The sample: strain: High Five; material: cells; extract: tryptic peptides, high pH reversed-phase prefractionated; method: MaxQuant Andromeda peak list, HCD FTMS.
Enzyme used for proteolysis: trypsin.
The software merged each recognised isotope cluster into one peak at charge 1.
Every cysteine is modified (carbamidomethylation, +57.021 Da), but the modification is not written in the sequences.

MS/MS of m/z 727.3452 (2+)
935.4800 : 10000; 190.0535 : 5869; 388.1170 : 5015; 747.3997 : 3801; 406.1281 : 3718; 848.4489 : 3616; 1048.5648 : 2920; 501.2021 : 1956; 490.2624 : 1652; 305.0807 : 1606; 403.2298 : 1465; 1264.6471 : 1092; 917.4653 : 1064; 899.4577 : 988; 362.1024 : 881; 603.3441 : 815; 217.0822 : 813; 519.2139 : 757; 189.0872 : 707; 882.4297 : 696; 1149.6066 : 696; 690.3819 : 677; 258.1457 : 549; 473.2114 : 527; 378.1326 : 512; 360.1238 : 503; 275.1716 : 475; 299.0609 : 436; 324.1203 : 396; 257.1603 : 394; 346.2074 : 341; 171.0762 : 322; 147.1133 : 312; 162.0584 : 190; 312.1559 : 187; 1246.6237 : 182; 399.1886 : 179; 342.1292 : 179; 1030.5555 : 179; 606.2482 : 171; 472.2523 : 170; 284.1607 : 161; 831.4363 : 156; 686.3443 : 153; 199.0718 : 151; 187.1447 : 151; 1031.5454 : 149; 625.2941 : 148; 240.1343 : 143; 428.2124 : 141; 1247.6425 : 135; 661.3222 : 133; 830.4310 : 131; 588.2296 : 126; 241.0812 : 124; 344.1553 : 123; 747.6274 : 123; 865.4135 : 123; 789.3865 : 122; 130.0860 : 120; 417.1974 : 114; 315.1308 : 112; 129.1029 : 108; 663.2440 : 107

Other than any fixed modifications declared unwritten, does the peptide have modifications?
Yes, the peptide bears acetylation on the N-terminus and oxidation on M1.

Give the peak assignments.
129.10 is y1-H2O, 130.09 is y1-NH3, 147.11 is y1, 162.06 is a1, 171.08 is ST-H2O internal, 189.09 is ST internal, 190.05 is b1, 199.07 is DT-H2O internal, 217.08 is DT internal, 241.08 is b2-CH4SO, 257.16 is y2-H2O, 258.15 is y2-NH3, 275.17 is y2, 305.08 is b2, 342.13 is b3-CH4SO, 344.16 is SGAQ internal, 346.21 is y3, 378.13 is a3, 388.12 is b3-H2O, 403.23 is y4, 406.13 is b3, 417.20 is DTLS internal, 472.25 is y5-H2O, 490.26 is y5, 501.20 is b4-H2O, 519.21 is b4, 588.23 is b5-H2O, 603.34 is y6, 606.25 is b5, 690.38 is y7, 747.40 is y8, 830.43 is y9-H2O, 848.45 is y9, 917.47 is y10-H2O, 935.48 is y10, 1030.56 is y11-H2O, 1031.55 is y11-NH3, 1048.56 is y11, 1149.61 is y12, 1246.62 is y13-H2O, 1264.65 is y13

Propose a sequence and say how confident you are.
1) (+42.01)-M(+15.99)DTLSTGSLSGAQK, 99%